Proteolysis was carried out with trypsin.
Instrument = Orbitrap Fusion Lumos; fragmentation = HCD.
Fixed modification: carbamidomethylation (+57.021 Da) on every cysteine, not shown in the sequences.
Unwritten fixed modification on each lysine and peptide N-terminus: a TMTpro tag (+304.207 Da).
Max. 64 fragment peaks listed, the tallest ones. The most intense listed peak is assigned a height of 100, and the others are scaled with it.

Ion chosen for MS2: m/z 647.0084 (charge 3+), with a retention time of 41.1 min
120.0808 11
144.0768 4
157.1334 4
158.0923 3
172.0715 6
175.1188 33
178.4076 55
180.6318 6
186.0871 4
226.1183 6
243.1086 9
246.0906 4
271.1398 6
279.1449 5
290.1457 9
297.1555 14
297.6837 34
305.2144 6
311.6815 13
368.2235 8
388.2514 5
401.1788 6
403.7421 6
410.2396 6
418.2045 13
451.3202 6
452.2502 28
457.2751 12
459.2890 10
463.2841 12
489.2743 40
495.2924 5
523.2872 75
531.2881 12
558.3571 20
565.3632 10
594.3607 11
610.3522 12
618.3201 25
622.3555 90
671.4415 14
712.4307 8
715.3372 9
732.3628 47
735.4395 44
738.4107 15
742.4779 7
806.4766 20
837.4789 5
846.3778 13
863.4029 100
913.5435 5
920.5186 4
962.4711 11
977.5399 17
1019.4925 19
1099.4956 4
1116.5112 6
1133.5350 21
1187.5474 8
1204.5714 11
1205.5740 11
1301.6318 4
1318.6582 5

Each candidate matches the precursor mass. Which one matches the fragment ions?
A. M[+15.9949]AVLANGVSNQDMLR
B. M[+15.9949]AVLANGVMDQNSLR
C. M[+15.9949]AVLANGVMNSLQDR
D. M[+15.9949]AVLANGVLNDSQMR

M[+15.9949]AVLANGVMNSLQDR, choice C. b and y ions matched to peaks: 13 for A, 15 for B, 18 for C and 13 for D.

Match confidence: 0.99
Ions assigned: 863.40 = y7, 622.36 = b3, 523.29 = b2, 732.36 = y6, 735.44 = b4, 175.12 = y1, 452.25 = b1, 618.32 = y5, 1133.54 = y10, 558.36 = b3-CH4SO, 806.48 = b5, 1019.49 = y9, 977.54 = b7, 671.44 = b4-CH4SO, 418.20 = y3, 846.38 = y7-NH3, 531.29 = y4, 1205.57 = y11 M+1, 962.47 = y8, 1204.57 = y11, 594.36 = a3, 459.29 = b2-CH4SO, 290.15 = y2, 715.34 = y6-NH3, 243.11 = internal ANG, 1187.55 = y11-NH3, 742.48 = b5-CH4SO, 172.07 = internal NG, 1116.51 = y10-NH3, 305.21 = cleaved tag, 401.18 = y3-NH3, 271.14 = internal NGV, 495.29 = a2, 913.54 = b7-CH4SO, 920.52 = b6, 246.09 = internal MN, 144.08 = internal NG-CO, 186.09 = internal AN, 158.09 = y1-NH3